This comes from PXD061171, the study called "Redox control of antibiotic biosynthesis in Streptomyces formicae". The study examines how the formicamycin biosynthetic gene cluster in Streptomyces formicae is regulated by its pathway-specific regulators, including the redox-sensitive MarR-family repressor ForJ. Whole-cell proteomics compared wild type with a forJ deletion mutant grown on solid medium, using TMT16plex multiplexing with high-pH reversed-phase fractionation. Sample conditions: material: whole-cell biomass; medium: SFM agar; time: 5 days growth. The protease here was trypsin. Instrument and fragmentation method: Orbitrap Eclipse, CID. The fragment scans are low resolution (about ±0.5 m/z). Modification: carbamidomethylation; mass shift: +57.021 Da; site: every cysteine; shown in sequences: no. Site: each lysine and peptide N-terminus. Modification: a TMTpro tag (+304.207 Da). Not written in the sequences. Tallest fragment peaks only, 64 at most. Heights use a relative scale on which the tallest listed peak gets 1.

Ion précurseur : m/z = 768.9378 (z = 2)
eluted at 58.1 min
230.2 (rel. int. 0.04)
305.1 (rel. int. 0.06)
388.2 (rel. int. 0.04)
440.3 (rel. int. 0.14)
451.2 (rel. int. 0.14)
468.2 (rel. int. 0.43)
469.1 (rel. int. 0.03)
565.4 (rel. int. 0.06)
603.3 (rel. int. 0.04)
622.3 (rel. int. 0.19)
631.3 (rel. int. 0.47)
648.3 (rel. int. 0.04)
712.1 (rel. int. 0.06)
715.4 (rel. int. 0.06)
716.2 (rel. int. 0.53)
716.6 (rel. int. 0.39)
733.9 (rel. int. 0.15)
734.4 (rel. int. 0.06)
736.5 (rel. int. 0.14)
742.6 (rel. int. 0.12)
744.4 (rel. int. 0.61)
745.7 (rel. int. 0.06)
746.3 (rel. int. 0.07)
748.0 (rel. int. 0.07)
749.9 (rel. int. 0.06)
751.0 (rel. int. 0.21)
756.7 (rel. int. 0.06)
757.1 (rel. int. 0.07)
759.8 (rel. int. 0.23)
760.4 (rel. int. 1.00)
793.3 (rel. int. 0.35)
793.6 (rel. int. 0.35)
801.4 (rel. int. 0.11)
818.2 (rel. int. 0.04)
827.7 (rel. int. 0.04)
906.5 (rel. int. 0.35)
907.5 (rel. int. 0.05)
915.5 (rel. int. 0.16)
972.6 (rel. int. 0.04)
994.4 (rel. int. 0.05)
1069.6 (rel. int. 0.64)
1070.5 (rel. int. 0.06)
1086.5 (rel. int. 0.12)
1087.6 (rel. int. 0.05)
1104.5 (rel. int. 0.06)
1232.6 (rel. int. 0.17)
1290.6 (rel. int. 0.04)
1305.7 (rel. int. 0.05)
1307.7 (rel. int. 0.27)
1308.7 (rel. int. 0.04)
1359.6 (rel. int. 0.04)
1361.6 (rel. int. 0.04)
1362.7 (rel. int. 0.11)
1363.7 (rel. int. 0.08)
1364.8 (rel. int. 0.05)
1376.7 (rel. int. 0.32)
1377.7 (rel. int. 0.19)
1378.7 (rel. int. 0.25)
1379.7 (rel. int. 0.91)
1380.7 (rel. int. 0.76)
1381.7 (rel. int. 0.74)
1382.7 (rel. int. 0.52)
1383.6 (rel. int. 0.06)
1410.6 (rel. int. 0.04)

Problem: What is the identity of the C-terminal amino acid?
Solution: That is lysine (K).

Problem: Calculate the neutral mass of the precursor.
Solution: First m/z − 1.00728, then × 2: 1535.861 Da.

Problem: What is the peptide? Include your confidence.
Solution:
  YYIGNGNK	secure, 99%

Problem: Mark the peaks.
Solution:
440.3 a1
451.2 y1
468.2 b1
469.1 b1 iso1
565.4 y2
603.3 a2
622.3 y3
631.3 b2
736.5 y4
744.4 b3
759.8 p-H2O 2+
793.6 y5
801.4 b4
906.5 y6
907.5 y6 iso1
915.5 b5
972.6 b6
1069.6 y7
1070.5 y7 iso1
1086.5 b7
1087.6 b7 iso1

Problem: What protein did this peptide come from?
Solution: Acyl-CoA dehydrogenase (KY5_7969, A0A291QN75), residues 172 to 179.